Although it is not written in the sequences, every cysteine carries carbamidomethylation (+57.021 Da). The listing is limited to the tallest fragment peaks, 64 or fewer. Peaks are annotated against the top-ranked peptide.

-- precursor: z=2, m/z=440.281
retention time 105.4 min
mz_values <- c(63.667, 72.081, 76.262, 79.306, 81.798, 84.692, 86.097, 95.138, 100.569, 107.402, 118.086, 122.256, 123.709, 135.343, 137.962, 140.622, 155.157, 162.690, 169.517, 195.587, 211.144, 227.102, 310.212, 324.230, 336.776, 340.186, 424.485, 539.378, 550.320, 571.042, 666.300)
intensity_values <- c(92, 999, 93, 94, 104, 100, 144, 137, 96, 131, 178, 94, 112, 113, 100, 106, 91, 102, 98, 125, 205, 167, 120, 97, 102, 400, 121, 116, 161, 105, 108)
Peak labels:
- 118.086: y1
- 211.144: b2
- 340.186: b3
- 550.320: b5
- 227.102: int. PE
- 310.212: int. PLV
- 324.230: int. IPL
- 72.081: immonium V
- 86.097: immonium L/I
Candidate sequences: {"IPEIPLVV": 0.90}
Modified residues: none
Formula: C43H74N8O11
Theoretical neutral mass: 878.5477 Da
Explained intensity: 51%
Cleavages seen: 4 of 7
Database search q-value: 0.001
Observed mass: 878.547 Da
Termini: one end was not made by the enzyme

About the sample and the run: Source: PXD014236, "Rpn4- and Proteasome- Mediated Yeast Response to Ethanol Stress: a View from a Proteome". Sample organism: Saccharomyces cerevisiae. Conditions of this sample: medium: YPD. Peptides were generated by digestion with trypsin. Measured on Q Exactive HF.